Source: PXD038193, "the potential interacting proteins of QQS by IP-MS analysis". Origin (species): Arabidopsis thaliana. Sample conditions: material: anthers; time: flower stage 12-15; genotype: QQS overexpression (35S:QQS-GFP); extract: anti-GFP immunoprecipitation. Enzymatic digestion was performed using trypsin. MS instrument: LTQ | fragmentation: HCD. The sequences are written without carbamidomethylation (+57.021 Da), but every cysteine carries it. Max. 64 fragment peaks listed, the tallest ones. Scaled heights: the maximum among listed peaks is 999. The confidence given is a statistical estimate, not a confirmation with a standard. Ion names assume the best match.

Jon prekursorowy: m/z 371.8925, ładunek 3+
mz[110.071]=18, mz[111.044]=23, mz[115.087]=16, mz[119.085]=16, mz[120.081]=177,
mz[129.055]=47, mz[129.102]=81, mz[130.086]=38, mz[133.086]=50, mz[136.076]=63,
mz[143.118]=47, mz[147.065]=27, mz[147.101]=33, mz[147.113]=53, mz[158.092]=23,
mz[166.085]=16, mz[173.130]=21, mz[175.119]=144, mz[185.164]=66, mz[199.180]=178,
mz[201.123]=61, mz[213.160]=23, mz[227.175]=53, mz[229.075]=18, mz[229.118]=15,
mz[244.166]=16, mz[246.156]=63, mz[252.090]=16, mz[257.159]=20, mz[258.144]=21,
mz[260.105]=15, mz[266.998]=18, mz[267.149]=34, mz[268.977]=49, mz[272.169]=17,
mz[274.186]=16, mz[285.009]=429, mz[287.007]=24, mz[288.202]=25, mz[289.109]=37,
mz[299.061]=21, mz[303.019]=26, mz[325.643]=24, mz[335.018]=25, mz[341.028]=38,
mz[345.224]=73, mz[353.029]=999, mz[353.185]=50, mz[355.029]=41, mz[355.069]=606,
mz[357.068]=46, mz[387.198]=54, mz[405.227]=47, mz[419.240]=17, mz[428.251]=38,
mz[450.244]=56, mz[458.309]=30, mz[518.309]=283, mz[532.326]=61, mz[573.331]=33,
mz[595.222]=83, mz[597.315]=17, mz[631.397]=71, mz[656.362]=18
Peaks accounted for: 175.12 [y1] | 246.16 [y2] | 345.22 [y3] | 458.31 [y4] | 573.33 [y5] | 258.14 [b2] | 428.25 [b4] | 656.36 [b6] | 158.09 [y1-NH3]
Call: KEGLIDLVAR (90%)
Modified residues: none
Theoretical neutral mass: 1112.6554 Da
Precursor error: +0.3 ppm
Explained intensity: 9%